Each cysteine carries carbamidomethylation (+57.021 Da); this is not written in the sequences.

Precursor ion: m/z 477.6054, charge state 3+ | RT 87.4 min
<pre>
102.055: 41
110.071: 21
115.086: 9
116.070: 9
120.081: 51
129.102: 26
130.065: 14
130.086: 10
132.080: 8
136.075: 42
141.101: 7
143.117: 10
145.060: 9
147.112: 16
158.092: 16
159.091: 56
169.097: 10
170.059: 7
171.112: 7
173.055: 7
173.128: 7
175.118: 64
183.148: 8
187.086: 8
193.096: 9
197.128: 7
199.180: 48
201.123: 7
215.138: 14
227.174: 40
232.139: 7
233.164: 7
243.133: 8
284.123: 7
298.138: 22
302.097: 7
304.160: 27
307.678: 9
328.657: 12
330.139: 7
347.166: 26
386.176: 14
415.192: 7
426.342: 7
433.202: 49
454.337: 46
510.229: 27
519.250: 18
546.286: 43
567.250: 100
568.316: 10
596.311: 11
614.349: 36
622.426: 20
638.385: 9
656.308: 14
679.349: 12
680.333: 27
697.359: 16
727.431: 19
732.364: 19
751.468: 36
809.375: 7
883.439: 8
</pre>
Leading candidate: KLVIPAELGYGDR [high]
PTMs: none; Chemical formula: C65H107N17O19; Calculated mass: 1429.7929 Da; Mass error: +1.0 ppm; Matched intensity: 38%; Backbone bonds with an ion: 7 of 12; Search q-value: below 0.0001; Protein: peptidylprolyl isomerase (FKBP2, A0A671YQ54); Position in protein: 99-111; Observed mass: 1429.794 Da
Explained peaks: 102.055 -> imm E, 136.075 -> imm Y, 158.092 -> y1-NH3+, 175.118 -> y1+, 298.138 -> internal PAE, 330.139 -> y3-NH3+, 347.166 -> y3+, 426.342 -> a4+, 454.337 -> b4+, 510.229 -> y4+, 567.250 -> y5+, 622.426 -> b6+, 680.333 -> y6+, 751.468 -> b7+, 809.375 -> y7+
Likely interfering peptide: DNRPLTWIEER (3+, m/z 476.91): 304.160 -> y2+, 386.176 -> b3+, 433.202 -> y3+, 546.286 -> y4+, 596.311 -> b5+, 697.359 -> b6+, 732.364 -> y5+, 883.439 -> b7+

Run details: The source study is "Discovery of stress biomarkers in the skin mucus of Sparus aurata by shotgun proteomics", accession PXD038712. Sample source (organism): Sparus aurata. Recorded for this sample: material: skin mucus; treatment: hypoxia. The digestion used trypsin. Measurements were performed with Q Exactive as the instrument.